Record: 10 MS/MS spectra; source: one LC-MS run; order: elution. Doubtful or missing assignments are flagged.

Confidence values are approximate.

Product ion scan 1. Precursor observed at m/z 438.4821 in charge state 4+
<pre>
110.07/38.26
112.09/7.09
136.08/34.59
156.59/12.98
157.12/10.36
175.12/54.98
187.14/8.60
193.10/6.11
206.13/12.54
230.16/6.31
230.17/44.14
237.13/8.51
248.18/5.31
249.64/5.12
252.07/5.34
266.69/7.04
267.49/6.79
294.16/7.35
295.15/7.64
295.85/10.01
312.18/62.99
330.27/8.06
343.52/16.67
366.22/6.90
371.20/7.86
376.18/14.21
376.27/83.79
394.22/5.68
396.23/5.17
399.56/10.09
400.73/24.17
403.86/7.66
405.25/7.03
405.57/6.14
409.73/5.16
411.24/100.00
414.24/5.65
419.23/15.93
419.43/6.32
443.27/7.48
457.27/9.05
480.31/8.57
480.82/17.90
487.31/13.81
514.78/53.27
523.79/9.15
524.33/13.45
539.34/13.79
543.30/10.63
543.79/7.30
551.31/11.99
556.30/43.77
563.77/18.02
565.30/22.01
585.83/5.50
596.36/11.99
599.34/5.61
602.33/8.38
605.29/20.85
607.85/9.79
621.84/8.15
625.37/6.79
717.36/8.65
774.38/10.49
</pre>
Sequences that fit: {"(tmt)-AHRHS(ph)LDTIVHR": "very high"}
Protein: non-specific serine/threonine protein kinase (ulk1a, B3DJH7) | Taxon: Danio rerio
What each peak is: 110.07 immonium H; 112.09 immonium R-NH3; 156.59 y2(2+); 175.12 y1; 206.13 y3(2+); 230.17 whole tag; 237.13 internal VH; 294.16 y2-H2O; 295.15 y2-NH3; 312.18 y2; 366.22 b4(2+); 376.18 b7(3+); 394.22 y3-NH3; 400.73 b5-H3PO4(2+); 411.24 y3; 457.27 b6-H3PO4(2+); 514.78 b7-H3PO4(2+); 524.33 y4; 563.77 b7(2+); 565.30 b8-H3PO4(2+); 605.29 b8-H2O(2+); 621.84 b9-H3PO4(2+); 625.37 y5

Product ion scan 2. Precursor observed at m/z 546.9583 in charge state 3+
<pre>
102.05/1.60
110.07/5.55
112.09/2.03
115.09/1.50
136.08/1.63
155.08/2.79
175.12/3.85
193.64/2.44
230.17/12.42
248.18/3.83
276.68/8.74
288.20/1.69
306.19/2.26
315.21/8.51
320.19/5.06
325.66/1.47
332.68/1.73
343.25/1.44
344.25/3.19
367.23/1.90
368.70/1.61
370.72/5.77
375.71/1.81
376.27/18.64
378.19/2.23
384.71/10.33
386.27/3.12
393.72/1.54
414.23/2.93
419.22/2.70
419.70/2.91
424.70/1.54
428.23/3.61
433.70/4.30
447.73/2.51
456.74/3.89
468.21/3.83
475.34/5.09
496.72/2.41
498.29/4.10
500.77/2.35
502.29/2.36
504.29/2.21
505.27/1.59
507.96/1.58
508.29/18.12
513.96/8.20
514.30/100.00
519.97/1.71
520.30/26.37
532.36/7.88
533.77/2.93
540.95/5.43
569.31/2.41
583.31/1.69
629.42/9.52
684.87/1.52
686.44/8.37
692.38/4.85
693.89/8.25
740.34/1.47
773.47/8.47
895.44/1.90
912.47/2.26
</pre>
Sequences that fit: {"(tmt)-RPS(ph)SESGPGVK(tmt)": "very high"}
Protein: PHD finger protein 3 isoform X1 (phf3, A0AC58H2V9) | Taxon: Danio rerio
What each peak is: 102.05 immonium E; 112.09 immonium R-NH3; 155.08 internal GP; 193.64 b1(2+); 230.17 whole tag; 276.68 b3-H3PO4(2+); 315.21 y4(2+); 320.19 b4-H3PO4(2+); 325.66 b3(2+); 376.27 y1; 384.71 b5-H3PO4(2+); 386.27 b1; 424.70 b5-H2O(2+); 428.23 b6-H3PO4(2+); 433.70 b5(2+); 456.74 b7-H3PO4(2+); 468.21 b6-H2O(2+); 475.34 y2; 496.72 b7-H2O(2+); 505.27 b8-H3PO4(2+); 514.30 precursor-H3PO4(3+); 532.36 y3; 533.77 b9-H3PO4(2+); 540.95 precursor-H2O(3+); 583.31 b10-H3PO4(2+); 629.42 y4; 686.44 y5; 773.47 y6; 912.47 b7-H3PO4

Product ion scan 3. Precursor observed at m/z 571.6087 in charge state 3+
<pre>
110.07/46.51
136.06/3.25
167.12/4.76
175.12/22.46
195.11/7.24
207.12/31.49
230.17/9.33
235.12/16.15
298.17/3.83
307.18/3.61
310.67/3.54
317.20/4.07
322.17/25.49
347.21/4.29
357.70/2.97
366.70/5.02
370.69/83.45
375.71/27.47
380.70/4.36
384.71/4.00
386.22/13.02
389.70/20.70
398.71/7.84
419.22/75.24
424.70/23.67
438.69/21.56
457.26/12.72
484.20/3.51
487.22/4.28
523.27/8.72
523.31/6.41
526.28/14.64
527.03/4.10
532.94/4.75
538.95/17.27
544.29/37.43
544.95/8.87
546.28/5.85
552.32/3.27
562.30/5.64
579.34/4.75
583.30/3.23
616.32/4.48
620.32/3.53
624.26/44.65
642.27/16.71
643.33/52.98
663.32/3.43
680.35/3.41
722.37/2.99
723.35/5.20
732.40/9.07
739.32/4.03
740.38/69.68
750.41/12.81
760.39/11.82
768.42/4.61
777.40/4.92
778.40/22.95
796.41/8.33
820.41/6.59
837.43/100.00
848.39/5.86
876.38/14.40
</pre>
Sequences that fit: {"(tmt)-SS(ph)ASPHPPPFSHR": "high", "(tmt)-S(ph)SASPHPPPFSHR": "very low"}
The site of the modification is ambiguous.
What each peak is (best match): 110.07 immonium H; 167.12 internal PP-CO; 175.12 y1; 195.11 internal PP; 207.12 internal PH-CO; 230.17 whole tag; 235.12 internal PH; 317.20 b1; 322.17 y5(2+); 370.69 y6(2+); 386.22 b2-H3PO4; 389.70 b6-H3PO4(2+); 419.22 y7(2+); 438.69 b6(2+); 457.26 b3-H3PO4; 484.20 b2; 487.22 b7(2+); 538.95 precursor-H3PO4(3+); 544.29 b4-H3PO4; 546.28 y4; 624.26 b4-H2O; 642.27 b4; 643.33 y5; 663.32 internal PPPFSH; 722.37 y6-H2O; 723.35 y6-NH3; 739.32 b5; 740.38 y6; 778.40 b6-H3PO4; 820.41 y7-NH3; 837.43 y7; 848.39 a6; 876.38 b6

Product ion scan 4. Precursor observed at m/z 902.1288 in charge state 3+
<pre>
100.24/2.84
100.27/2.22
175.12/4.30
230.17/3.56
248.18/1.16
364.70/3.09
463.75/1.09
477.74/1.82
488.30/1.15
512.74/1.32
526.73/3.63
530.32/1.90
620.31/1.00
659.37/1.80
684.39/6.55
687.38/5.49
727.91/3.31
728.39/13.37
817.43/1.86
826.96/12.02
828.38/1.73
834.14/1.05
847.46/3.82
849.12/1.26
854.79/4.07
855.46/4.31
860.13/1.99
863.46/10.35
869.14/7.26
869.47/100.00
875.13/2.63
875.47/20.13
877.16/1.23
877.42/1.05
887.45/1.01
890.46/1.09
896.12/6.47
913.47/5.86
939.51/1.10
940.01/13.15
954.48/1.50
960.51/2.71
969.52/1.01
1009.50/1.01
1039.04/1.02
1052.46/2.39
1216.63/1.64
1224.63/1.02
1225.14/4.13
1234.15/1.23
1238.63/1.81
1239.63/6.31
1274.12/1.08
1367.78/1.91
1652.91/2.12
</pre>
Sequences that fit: {"(tmt)-SGRES(ph)PEPTSPK(tmt)PEPTSNIR": "high"}
Protein: Myosin XVB isoform X1 (myo15b, A0AC58GYF1) | Taxon: Danio rerio
What each peak is: 175.12 y1; 230.17 whole tag; 364.70 b5-H3PO4(2+); 477.74 b7-H3PO4(2+); 526.73 b7(2+); 530.32 b3; 620.31 b10-H3PO4(2+); 659.37 b4; 684.39 y10(2+); 687.38 y6; 727.91 y11(2+); 728.39 b5-H3PO4; 826.96 y13(2+); 847.46 b12-H3PO4(2+); 869.47 precursor-H3PO4(3+); 887.45 b12-H2O(2+); 896.12 precursor-H2O(3+); 913.47 y8; 940.01 y15(2+); 954.48 b7-H3PO4; 960.51 b14-H3PO4(2+); 1009.50 b14(2+); 1039.04 y17-H3PO4(2+); 1052.46 b7; 1216.63 b19-H3PO4(2+); 1367.78 y10; 1652.91 y13

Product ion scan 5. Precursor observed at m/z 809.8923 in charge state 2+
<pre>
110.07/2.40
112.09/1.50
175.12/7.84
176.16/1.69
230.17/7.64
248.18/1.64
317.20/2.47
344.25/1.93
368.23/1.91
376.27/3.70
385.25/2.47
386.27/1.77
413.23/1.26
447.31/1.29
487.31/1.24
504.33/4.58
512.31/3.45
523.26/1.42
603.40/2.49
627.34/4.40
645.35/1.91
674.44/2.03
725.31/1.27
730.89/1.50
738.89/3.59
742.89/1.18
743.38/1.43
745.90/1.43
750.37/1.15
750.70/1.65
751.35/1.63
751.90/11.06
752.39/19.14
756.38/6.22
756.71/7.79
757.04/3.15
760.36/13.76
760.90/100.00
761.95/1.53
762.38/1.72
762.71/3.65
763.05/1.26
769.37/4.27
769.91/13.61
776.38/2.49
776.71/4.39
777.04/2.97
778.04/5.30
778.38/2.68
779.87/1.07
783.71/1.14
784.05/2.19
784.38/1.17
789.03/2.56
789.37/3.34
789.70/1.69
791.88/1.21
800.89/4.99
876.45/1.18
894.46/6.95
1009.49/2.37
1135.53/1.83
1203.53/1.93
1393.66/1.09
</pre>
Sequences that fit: {"(tmt)-RGS(ph)DSSFSTPLR": "high"}
Protein: Myosin-11 isoform X1 (myh11b, A0A8M6Z539) | Taxon: Danio rerio
What each peak is: 112.09 immonium R-NH3; 175.12 y1; 230.17 whole tag; 368.23 y3-NH3; 385.25 y3; 386.27 b1; 512.31 b3-H3PO4; 627.34 b4-H3PO4; 725.31 b4; 760.90 precursor-H3PO4(2+); 800.89 precursor-H2O(2+); 876.45 y8-H2O; 894.46 y8; 1009.49 y9; 1135.53 y11-H3PO4

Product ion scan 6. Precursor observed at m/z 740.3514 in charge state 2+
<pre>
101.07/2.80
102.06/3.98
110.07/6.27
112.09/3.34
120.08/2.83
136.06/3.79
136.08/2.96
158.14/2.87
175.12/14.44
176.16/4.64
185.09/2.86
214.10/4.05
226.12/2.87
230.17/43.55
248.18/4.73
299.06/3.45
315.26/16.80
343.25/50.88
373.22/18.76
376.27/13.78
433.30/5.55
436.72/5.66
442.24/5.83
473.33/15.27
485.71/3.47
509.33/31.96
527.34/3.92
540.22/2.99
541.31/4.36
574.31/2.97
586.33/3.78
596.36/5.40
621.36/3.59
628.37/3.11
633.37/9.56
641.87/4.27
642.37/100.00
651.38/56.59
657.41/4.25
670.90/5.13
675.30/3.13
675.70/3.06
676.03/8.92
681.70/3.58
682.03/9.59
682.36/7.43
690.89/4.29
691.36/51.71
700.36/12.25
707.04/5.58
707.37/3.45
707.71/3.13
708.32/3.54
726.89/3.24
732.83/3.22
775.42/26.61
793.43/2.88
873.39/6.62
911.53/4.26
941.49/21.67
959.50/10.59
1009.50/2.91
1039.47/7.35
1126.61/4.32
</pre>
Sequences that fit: {"(tmt)-LPS(ph)PHVS(ph)PTR": "very high"}
Protein: Etoposide-induced protein 2.4 homolog (ei24, Q568A1) | Taxon: Danio rerio
What each peak is: 110.07 immonium H; 112.09 immonium R-NH3; 175.12 y1; 230.17 whole tag; 315.26 a1; 343.25 b1; 373.22 y3; 442.24 y4-H3PO4; 509.33 b3-H3PO4; 540.22 y4; 541.31 y5-H3PO4; 691.36 precursor-H3PO4(2+); 775.42 y7-H3PO4; 873.39 y7; 1009.50 b7-H3PO4; 1039.47 y9-H3PO4

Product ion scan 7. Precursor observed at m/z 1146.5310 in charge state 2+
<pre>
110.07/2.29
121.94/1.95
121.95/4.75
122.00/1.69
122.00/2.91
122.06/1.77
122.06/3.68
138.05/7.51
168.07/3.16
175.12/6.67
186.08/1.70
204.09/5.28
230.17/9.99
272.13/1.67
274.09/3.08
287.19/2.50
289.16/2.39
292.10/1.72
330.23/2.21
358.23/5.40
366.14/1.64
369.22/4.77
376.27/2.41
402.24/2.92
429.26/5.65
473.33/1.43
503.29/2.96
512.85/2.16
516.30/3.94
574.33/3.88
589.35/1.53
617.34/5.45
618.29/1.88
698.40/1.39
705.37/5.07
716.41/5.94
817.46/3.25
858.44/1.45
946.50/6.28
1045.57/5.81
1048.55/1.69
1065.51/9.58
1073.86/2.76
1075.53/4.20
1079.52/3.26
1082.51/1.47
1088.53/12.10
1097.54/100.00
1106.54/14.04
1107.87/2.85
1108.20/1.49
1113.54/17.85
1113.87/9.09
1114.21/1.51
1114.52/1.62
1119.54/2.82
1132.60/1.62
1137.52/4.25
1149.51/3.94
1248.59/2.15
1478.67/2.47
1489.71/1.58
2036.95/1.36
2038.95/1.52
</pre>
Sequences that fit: {"(tmt)-GAASTVTEVSC(cam)QS(ph)MATLNR": "high"}
Protein: NEDD4-binding protein 3 isoform X1 (n4bp3, A0AC58H8X7) | Taxon: Danio rerio
What each peak is: 175.12 y1; 230.17 whole tag; 272.13 y2-NH3; 287.19 b1; 289.16 y2; 330.23 a2; 358.23 b2; 402.24 y3; 429.26 b3; 503.29 y4; 516.30 b4; 574.33 y5; 589.35 a5; 617.34 b5; 698.40 b6-H2O; 705.37 y6; 716.41 b6; 817.46 b7; 946.50 b8; 1045.57 b9; 1097.54 precursor-H3PO4(2+); 1132.60 b10; 1137.52 precursor-H2O(2+); 1149.51 y10-H3PO4; 1478.67 y13-H3PO4; 1489.71 b13-H3PO4

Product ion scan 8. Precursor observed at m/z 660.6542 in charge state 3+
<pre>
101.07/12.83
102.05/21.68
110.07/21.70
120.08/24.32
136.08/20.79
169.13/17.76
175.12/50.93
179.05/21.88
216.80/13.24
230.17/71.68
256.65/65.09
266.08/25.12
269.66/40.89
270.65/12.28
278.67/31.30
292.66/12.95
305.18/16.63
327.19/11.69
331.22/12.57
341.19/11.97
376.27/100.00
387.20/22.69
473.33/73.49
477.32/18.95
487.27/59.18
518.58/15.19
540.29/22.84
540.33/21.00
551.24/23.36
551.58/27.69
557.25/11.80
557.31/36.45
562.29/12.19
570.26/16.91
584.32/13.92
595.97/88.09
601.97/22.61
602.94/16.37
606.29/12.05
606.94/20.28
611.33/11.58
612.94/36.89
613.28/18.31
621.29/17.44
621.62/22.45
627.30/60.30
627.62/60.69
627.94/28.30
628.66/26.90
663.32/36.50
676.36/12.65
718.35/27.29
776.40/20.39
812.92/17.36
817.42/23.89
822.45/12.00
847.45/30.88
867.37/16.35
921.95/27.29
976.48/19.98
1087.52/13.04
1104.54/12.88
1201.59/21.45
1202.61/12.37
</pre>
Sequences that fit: {"(tmt)-STS(ph)PPPQEALSC(cam)LQR": "moderate", "(tmt)-ST(ph)SPPPQEALSC(cam)LQR": "very low", "(tmt)-S(ph)TSPPPQEALSC(cam)LQR": "very low"}
The site of the modification is ambiguous.
Protein: Transcriptional protein SWT1 isoform X1 (swt1, A0AC58I5W5) | Taxon: Danio rerio
What each peak is (best match): 101.07 immonium Q; 102.05 immonium E; 175.12 y1; 230.17 whole tag; 487.27 b3-H3PO4; 557.25 a3; 584.32 b4-H3PO4; 663.32 y5; 776.40 y6; 847.45 y7; 976.48 y8; 1087.52 y9-NH3; 1104.54 y9; 1201.59 y10

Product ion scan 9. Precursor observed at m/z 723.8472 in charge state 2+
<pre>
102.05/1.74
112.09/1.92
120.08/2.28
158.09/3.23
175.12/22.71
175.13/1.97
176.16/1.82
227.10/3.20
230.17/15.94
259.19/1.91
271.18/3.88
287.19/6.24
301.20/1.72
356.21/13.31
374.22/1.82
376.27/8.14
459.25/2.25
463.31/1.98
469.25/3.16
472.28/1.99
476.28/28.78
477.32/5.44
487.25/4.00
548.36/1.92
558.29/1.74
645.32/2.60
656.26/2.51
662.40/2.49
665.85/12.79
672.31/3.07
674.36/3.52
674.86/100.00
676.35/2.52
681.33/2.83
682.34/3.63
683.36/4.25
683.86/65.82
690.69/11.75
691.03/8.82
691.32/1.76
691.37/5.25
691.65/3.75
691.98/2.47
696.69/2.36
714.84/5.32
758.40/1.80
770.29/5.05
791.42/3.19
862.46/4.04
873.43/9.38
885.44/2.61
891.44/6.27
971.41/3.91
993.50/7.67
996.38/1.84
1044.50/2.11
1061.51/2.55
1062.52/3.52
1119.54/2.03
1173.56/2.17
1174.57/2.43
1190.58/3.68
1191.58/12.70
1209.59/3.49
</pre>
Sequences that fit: {"(tmt)-GS(ph)MASLDSTLR": "very high"}
Protein: Catenin delta-1 isoform X1 (ctnnd1, A0A8M9Q686) | Taxon: Danio rerio
What each peak is: 112.09 immonium R-NH3; 158.09 y1-NH3; 175.12 y1; 230.17 whole tag; 259.19 a1; 271.18 y2-NH3; 287.19 b1; 356.21 b2-H3PO4; 459.25 y4-NH3; 476.28 y4; 487.25 b3-H3PO4; 558.29 b4-H3PO4; 645.32 b5-H3PO4; 656.26 b4; 674.86 precursor-H3PO4(2+); 714.84 precursor-H2O(2+); 758.40 b6-H3PO4; 791.42 y7; 862.46 y8; 873.43 b7-H3PO4; 971.41 b7; 993.50 y9; 1061.51 b9-H3PO4; 1062.52 y10-H3PO4

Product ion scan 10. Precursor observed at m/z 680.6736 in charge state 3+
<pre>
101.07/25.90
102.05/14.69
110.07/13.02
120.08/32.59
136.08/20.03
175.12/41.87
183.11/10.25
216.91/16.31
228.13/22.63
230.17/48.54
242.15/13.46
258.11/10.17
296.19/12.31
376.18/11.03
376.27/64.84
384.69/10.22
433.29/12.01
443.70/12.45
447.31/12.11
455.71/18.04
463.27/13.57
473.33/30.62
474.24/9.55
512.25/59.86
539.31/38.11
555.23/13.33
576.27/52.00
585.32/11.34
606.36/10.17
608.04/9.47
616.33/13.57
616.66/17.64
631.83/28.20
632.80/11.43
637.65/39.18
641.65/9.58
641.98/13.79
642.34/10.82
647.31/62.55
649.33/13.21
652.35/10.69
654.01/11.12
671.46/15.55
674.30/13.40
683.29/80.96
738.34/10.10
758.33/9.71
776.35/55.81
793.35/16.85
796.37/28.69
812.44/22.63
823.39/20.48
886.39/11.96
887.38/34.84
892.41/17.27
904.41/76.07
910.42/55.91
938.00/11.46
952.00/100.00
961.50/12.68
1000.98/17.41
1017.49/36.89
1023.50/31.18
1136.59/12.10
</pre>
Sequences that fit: {"(tmt)-ST(ph)GQINLLQEAGTNER": "low", "(tmt)-S(ph)TGQINLLQEAGTNER": "low"}
The site of the modification is ambiguous.
Protein: Protein furry homolog isoform X1 (fryb, A0AB32TIX3) | Taxon: Danio rerio
What each peak is (best match): 101.07 immonium Q; 102.05 immonium E; 175.12 y1; 228.13 internal IN; 230.17 whole tag; 242.15 internal QI; 258.11 internal QE; 443.70 y8-H2O(2+); 555.23 b3; 576.27 y5; 585.32 b4-H3PO4; 647.31 y6; 683.29 b4; 758.33 y7-H2O; 776.35 y7; 796.37 b5; 812.44 b6-H3PO4; 886.39 y8-H2O; 887.38 y8-NH3; 892.41 b6-H2O; 904.41 y8; 910.42 b6; 1017.49 y9; 1023.50 b7; 1136.59 b8

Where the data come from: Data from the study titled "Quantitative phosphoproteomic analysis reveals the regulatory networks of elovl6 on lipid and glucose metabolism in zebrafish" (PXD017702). The sample analysed here came from Danio rerio. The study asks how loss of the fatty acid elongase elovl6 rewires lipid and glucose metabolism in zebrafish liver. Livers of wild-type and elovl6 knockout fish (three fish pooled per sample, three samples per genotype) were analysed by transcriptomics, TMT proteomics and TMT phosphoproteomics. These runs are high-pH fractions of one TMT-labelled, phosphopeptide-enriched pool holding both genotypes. Liver lysis in 8 M urea, trypsin digestion, TMT labelling and pooling, high-pH reverse-phase fractionation into 6 fractions, IMAC phosphopeptide enrichment; nanoLC (EASY-nLC 1000) Q Exactive Plus DDA, HCD. Enzymatic digestion was performed using trypsin. Spectra were recorded on Q Exactive Plus using HCD fragmentation.